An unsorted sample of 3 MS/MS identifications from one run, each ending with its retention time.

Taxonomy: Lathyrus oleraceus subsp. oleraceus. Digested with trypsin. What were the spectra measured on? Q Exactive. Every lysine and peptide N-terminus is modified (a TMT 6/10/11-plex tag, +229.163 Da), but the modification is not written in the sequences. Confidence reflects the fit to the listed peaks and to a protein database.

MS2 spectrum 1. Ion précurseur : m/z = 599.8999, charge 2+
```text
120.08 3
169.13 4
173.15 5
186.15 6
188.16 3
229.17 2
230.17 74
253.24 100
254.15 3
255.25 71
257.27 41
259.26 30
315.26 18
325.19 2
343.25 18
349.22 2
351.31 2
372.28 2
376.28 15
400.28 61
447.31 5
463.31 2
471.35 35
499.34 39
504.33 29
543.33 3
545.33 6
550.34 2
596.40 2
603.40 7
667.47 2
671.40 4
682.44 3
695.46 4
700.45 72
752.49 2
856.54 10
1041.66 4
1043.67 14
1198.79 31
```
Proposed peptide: IGVPVGAK
Probability: 99%
Fragment assignments:
230.17	intact tag
700.45	y5
400.28	b2
499.34	b3
471.35	a3
1198.79	precursor
504.33	y3
315.26	a1
343.25	b1
376.28	y1
856.54	y7
603.40	y4
447.31	y2
695.46	b5
254.15	GVP internal
325.19	PVGA internal
372.28	a2
667.47	a5
752.49	b6
596.40	b4
RT (min): 48.1

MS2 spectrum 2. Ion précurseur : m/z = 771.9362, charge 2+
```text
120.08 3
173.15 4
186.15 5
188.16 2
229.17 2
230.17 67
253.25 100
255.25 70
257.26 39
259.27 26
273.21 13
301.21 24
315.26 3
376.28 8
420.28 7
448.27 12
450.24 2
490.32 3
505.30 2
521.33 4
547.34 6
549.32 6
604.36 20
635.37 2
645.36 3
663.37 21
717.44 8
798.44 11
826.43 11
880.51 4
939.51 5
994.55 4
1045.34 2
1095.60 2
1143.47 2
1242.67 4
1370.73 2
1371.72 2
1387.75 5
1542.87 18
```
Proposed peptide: AFTNYLGGNK
Probability: 99%
Fragment assignments:
230.17	intact tag
301.21	b1
663.37	b4
604.36	y4
1542.87	precursor
273.21	a1
448.27	b2
826.43	b5
798.44	a5
717.44	y5
376.28	y1
420.28	a2
547.34	y3
549.32	b3
939.51	b6
880.51	y6
521.33	a3
994.55	y7
1242.67	y9
120.08	Imm-F
490.32	y2
645.36	b4-H2O
635.37	a4
1095.60	y8
RT (min): 52.6

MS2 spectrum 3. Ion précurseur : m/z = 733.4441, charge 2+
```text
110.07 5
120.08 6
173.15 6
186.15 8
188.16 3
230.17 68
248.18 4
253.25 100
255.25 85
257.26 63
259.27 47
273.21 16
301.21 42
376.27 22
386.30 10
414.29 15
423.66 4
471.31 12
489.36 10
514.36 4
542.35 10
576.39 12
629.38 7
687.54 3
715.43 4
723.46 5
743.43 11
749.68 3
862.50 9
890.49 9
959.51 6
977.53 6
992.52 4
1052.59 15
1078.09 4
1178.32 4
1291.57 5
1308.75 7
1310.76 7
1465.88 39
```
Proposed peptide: AIGASNFSIK
Probability: 99%
Fragment assignments:
230.17	intact tag
301.21	b1
1465.88	precursor
376.27	y1
273.21	a1
1052.59	y8
414.29	b2
576.39	y3
471.31	b3
743.43	b6
489.36	y2
542.35	b4
386.30	a2
890.49	b7
862.50	a7
629.38	b5
120.08	Imm-F
977.53	b8
959.51	b8-H2O
723.46	y4
514.36	a4
715.43	a6
RT (min): 53.7